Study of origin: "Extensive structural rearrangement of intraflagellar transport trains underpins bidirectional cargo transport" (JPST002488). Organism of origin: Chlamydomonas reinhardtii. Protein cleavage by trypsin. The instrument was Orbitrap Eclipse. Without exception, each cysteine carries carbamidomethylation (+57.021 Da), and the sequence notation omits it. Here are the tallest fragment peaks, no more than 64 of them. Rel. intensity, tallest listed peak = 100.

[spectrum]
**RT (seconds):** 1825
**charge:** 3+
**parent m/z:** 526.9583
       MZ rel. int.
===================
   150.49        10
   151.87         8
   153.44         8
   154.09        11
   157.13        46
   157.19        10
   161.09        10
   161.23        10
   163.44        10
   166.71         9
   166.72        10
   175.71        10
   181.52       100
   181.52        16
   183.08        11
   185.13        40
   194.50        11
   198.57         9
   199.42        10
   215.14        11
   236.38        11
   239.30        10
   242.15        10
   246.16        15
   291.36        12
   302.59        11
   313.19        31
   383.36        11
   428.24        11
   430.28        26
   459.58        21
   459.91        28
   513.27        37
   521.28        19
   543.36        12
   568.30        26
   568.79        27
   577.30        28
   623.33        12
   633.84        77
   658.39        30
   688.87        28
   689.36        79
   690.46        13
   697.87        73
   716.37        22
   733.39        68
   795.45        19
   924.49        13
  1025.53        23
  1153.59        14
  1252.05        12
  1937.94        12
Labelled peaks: 246.16 y2+ | 430.28 y4+ | 543.36 y5+ | 658.39 y6+ | 795.45 y7+ | 924.49 y8+ | 1025.53 y9+ | 513.27 y9++ | 1153.59 y10+ | 577.30 y10++ | 633.84 y11++ | 697.87 y12++ | 733.39 y13++ | 185.13 b2+ | 313.19 b3+ | 568.30 y10-H2O++ | 568.79 y10-NH3++ | 688.87 y12-H2O++ | 689.36 y12-NH3++ | 157.13 a2+ | 521.28 p-NH3+++ | 242.15 internal QL
Proposed sequence: LAQLQTEHDIAIAR (confident, 99%)
Modified residues: none
Theoretical neutral mass: 1577.8526 Da
Precursor error: +0.3 ppm
Explained intensity: 62%
Cleavages seen: 11 of 13
Source protein: Uncharacterized protein (CHLRE_05g239600v5, A0A2K3DT41)
Order taken from the database: A11-I12, A13-R14